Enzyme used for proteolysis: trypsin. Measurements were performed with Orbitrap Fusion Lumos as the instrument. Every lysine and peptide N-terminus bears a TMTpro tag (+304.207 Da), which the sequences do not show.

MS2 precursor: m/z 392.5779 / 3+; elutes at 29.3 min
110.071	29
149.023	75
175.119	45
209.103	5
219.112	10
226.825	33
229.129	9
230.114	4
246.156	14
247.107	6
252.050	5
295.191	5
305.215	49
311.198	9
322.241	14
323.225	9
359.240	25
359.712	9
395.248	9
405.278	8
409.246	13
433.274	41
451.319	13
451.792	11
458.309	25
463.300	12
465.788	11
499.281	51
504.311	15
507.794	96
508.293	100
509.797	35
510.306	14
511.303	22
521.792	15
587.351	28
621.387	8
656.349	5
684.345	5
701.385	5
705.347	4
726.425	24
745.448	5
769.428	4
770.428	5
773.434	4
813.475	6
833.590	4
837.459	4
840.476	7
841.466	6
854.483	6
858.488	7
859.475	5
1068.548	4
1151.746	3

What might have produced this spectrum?
QREVLAR, 0.99

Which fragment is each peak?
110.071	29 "?"
149.023	75 "?"
175.119	45 "y1"
209.103	5 "?"
219.112	10 "?"
226.825	33 "?"
229.129	9 "y2-NH3"
230.114	4 "?"
246.156	14 "y2"
247.107	6 "?"
252.050	5 "?"
295.191	5 "b2²⁺"
305.215	49 "whole tag"
311.198	9 "?"
322.241	14 "?"
323.225	9 "?"
359.240	25 "y3"
359.712	9 "b3²⁺"
395.248	9 "?"
405.278	8 "a1"
409.246	13 "b4²⁺"
433.274	41 "b1"
451.319	13 "?"
451.792	11 "?"
458.309	25 "y4"
463.300	12 "?"
465.788	11 "b5²⁺"
499.281	51 "?"
504.311	15 "?"
507.794	96 "?"
508.293	100 "?"
509.797	35 "?"
510.306	14 "?"
511.303	22 "?"
521.792	15 "?"
587.351	28 "y5"
621.387	8 "?"
656.349	5 "?"
684.345	5 "?"
701.385	5 "b3-NH3"
705.347	4 "?"
726.425	24 "y6-NH3"
745.448	5 "?"
769.428	4 "?"
770.428	5 "?"
773.434	4 "?"
813.475	6 "?"
833.590	4 "?"
837.459	4 "?"
840.476	7 "?"
841.466	6 "?"
854.483	6 "?"
858.488	7 "?"
859.475	5 "?"
1068.548	4 "?"
1151.746	3 "?"